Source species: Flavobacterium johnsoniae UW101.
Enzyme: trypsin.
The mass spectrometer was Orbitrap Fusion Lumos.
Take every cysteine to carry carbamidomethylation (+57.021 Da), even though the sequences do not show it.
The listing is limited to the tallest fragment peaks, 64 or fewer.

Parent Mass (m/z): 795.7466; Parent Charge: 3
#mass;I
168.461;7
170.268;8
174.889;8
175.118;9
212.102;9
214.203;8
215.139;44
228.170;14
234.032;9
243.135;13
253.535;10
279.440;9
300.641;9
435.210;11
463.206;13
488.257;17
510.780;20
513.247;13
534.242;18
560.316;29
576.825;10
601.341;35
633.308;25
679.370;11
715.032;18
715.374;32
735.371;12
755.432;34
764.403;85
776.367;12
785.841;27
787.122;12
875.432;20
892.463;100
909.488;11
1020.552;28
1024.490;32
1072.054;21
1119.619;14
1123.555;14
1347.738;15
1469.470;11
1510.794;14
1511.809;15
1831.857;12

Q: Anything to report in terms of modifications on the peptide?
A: No, none to report.

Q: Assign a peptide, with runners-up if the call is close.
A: IEPNNHAVYLDVKQYLANQR
ID confidence: confident, 99%

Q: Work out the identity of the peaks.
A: y1 = 175.118 | y4 = 488.257 | y5 = 601.341 | y6 = 764.403 | y7 = 892.463 | y8 = 1020.552 | y8 2+ = 510.780 | y9 = 1119.619 | y9 2+ = 560.316 | y11 = 1347.738 | y12 = 1510.794 | y15 2+ = 909.488 | y18 2+ = 1072.054 | b2 = 243.135 | b7 = 776.367 | b8 = 875.432 | a2 = 215.139 | int. PN = 212.102 | int. VK = 228.170 | int. PNNH = 463.206 | int. PNNHA = 534.242 | int. PNNHAV = 633.308 | y12 isotope = 1511.809

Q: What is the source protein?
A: Large ribosomal subunit protein uL4 (rplD, A5FMY0), residues 26 to 45.

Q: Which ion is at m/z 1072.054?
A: m/z 1072.054 represents y18 2+, namely the last 18 residues (PNNHAVYLDVKQYLANQR), charge 2+.

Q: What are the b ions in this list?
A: b2, b7 and b8.

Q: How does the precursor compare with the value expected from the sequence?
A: A theoretical m/z of 795.7485 puts the error at -2.4 ppm.